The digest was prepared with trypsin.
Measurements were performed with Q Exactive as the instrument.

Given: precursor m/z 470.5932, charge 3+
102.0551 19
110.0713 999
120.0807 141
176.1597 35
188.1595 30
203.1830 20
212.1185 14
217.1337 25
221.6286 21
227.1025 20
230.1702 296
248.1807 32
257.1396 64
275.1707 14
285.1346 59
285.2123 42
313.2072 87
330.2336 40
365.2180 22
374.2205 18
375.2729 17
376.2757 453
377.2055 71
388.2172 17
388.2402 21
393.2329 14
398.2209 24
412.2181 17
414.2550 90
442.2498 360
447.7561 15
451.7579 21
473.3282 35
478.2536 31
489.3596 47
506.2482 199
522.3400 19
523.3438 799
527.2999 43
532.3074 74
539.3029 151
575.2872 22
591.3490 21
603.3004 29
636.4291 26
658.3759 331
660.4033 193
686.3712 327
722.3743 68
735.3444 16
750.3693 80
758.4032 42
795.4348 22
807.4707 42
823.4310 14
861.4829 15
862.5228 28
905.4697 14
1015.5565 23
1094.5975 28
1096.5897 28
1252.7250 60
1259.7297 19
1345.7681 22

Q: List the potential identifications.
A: (+229.16)-M(+15.99)EPFHFK(+229.16), probability 0.99

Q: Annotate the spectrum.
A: 110.0713 (imm H), 523.3438 (y_2), 376.2757 (y_1), 442.2498 (b_2-CH4SO), 686.3712 (b_4-CH4SO), 230.1702 (cleaved tag), 506.2482 (b_2), 660.4033 (y_3), 539.3029 (b_3-CH4SO), 120.0807 (imm F), 750.3693 (b_4), 377.2055 (b_1), 722.3743 (a_4), 257.1396 (int(FH-CO)), 285.1346 (int(FH)), 807.4707 (y_4), 478.2536 (a_2), 603.3004 (b_3), 1015.5565 (y_6-H2O), 227.1025 (int(EP)), 102.0551 (imm E), 823.4310 (b_5-CH4SO)

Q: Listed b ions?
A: b1, b2, b3 and b4.